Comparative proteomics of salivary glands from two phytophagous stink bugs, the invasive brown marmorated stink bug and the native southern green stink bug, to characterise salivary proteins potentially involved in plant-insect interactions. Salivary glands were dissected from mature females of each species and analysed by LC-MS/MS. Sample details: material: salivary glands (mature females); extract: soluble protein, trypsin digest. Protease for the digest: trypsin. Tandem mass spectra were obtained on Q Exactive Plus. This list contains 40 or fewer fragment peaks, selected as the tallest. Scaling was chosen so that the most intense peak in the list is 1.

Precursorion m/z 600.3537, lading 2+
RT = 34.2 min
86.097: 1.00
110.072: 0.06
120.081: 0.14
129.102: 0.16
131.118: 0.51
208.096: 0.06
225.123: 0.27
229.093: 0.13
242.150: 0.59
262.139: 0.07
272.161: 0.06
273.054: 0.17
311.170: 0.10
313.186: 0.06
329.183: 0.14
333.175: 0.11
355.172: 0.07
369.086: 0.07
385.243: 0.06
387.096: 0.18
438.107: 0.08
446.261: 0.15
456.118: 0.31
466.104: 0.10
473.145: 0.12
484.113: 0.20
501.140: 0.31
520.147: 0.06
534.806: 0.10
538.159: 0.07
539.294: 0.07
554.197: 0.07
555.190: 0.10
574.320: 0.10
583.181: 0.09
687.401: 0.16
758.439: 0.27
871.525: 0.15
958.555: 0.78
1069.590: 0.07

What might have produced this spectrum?
* LQSLALQLADK (secure, 99%)

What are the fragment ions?
86.10 [immonium L/I]; 129.10 [y1-H2O]; 225.12 [b2-NH3]; 242.15 [b2]; 262.14 [y2]; 272.16 [SLA internal]; 311.17 [b3-H2O]; 313.19 [ALQ internal]; 329.18 [b3]; 333.18 [y3]; 385.24 [SLAL internal]; 446.26 [y4]; 534.81 [y10-H2O²⁺]; 574.32 [y5]; 687.40 [y6]; 758.44 [y7]; 871.53 [y8]; 958.56 [y9]; 1069.59 [y10-NH3]